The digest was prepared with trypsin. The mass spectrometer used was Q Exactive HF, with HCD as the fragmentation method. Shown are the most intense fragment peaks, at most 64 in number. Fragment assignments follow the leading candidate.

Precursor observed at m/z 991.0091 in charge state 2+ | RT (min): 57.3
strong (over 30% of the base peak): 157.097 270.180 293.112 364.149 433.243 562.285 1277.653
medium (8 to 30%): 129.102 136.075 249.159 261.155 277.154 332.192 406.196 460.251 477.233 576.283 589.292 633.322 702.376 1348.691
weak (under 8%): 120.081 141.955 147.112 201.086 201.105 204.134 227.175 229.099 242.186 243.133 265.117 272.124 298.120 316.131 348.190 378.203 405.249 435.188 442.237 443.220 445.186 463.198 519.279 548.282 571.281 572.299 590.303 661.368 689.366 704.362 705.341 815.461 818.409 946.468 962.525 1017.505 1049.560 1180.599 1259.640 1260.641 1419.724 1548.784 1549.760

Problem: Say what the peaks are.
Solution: y1 (147.112), y2 (204.134), y3 (261.155), y4 (332.192), y5 (460.251), y6 (589.292), y7 (702.376), y8 (815.461), y9 (962.525), y10 (1049.560), y11 (1180.599), y12 (1277.653), y13 (1348.691), y14 (1419.724), b1 (157.097), b2 (270.180), b3 (433.243), b4 (562.285), b5 (633.322), b6 (704.362), y5-NH3 (443.220), y6-H2O (571.281), y12-H2O (1259.640), a1 (129.102), a2 (242.186), a3 (405.249), int. EA (201.086), int. PM-CO (201.105), int. LL (227.175), int. PM (229.099), int. LE (243.133), int. LY-CO (249.159), int. YE-CO (265.117), int. EAA (272.124), int. LY (277.154), int. YE (293.112), int. PMS-H2O (298.120), int. PMS (316.131), int. SFL (348.190), int. YEA (364.149), int. LYE (406.196), int. YEAA (435.188), int. PMSF (463.198), int. LYEA (477.233), int. PMSFL (576.283), int. PMSFLL (689.366), immonium F (120.081), immonium Y (136.075), y12-H2O isotope (1260.641)

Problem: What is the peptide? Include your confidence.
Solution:
  [Carbamyl]-LLYEAAPMSFLLEQAGGK | probable

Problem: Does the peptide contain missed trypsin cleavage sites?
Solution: Missed cleavages: none.